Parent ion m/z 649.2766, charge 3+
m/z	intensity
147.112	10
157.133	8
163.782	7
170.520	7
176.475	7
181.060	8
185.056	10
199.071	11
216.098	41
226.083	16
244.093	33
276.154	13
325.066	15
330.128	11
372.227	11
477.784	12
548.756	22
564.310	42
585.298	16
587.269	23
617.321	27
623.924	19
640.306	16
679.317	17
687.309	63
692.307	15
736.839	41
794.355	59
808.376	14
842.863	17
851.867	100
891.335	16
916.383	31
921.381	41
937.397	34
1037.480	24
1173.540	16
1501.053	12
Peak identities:
mz,ion
851.867,y14^2
687.309,y11^2
794.355,y13^2
216.098,a2
736.839,y12^2
937.397,y7
244.093,b2
916.383,y15^2
587.269,y9^2
842.863,y14-H2O^2
679.317,y5
1173.540,y9
226.083,b2-H2O
276.154,y2
330.128,int. DDV
147.112,y1
Best candidate: NEDDVAEHVEEHHEEK
Chance of being right: 0.99
Formula: C79H116N24O34
Theoretical neutral mass: 1944.8086 Da
Explained intensity: 59%
Neutral mass: 1944.808 Da

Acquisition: Sample source (organism): Arabidopsis thaliana. The proteins were cleaved with trypsin.